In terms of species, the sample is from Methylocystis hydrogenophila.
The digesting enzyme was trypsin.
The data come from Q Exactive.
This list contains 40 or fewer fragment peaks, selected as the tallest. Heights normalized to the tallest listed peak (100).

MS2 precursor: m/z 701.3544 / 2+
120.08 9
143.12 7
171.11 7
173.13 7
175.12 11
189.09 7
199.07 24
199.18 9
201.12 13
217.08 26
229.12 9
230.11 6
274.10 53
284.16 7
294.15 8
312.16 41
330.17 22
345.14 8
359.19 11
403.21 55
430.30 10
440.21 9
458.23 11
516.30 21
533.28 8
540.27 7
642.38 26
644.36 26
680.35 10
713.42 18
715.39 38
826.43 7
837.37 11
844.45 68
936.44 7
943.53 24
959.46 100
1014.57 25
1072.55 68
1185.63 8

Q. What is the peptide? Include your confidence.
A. ESILDEAQLPMR
How sure: 0.99

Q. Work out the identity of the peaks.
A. SI-28 internal 173.13 | y1 175.12 | a2 189.09 | b2-18 199.07 | SI internal 201.12 | b2 217.08 | LD internal 229.12 | b3-18 312.16 | b3 330.17 | y3 403.21 | y4 516.30 | b5-18 540.27 | y5 644.36 | y6 715.39 | y7-18 826.43 | y8 959.46 | y9 1072.55 | y10 1185.63
Looks chimeric with: TGDIAVMAPDGLIK/2 at m/z 700.88, with b3 274.10 | y4 430.30 | b5 458.23 | y6 642.38 | y7 713.42 | y9 943.53 | y10 1014.57